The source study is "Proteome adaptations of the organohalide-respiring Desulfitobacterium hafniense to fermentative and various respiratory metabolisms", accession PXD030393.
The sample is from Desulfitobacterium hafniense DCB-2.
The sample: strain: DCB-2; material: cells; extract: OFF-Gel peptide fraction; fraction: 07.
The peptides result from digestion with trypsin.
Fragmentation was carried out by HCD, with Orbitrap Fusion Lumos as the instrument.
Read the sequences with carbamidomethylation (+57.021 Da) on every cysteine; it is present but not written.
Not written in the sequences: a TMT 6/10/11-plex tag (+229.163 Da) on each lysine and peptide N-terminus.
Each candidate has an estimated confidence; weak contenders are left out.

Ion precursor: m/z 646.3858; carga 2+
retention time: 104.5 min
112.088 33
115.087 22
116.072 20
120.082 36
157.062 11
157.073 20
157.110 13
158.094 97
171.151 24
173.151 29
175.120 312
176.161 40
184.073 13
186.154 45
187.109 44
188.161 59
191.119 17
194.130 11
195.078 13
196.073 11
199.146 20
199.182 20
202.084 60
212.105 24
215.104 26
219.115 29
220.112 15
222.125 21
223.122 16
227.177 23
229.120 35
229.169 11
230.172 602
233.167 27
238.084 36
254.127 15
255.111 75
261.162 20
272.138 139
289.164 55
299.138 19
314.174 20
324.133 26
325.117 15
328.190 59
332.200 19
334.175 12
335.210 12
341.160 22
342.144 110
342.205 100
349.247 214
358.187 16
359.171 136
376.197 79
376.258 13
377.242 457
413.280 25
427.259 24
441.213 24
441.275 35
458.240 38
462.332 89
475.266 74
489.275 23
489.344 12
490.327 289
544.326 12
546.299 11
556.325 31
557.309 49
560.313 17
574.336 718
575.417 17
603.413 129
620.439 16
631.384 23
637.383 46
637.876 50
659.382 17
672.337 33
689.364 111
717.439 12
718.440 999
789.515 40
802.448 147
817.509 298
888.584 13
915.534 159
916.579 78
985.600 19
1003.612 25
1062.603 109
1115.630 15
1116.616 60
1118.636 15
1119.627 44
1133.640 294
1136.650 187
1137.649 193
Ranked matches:
* FILDVVSNR - 0.99
Formula: C56[13C]4H99N14[15N]O16; Organism: Desulfitobacterium hafniense; Observed mass: 1290.757 Da
Identified fragments: y1 175.12, y2 289.16, y3 376.20, y4 475.27, y5 574.34, y6 689.36, y7 802.45, y8 915.53, b1 377.24, b2 490.33, b3 603.41, b4 718.44, b5 817.51, b6 916.58, b7 1003.61, y1-H2O 157.11, y1-NH3 158.09, y2-NH3 272.14, y3-H2O 358.19, y3-NH3 359.17, y4-NH3 458.24, y5-H2O 556.33, y5-NH3 557.31, y6-NH3 672.34, b7-H2O 985.60, a1 349.25, a2 462.33, a3 575.42, a5 789.52, a6 888.58, precursor-H2O++ 637.38, precursor-NH3++ 637.88, internal-VV-CO 171.15, internal-SN-H2O 184.07, internal-VS 187.11, internal-VV 199.15, internal-IL-CO 199.18, internal-SN 202.08, internal-DV 215.10, internal-IL 227.18, internal-LD 229.12, internal-DVV 314.17, internal-LDV 328.19, internal-ILD 342.21, internal-LDVV 427.26, internal-ILDV 441.28, immonium R-NH3 112.09, immonium F 120.08, whole tag 230.17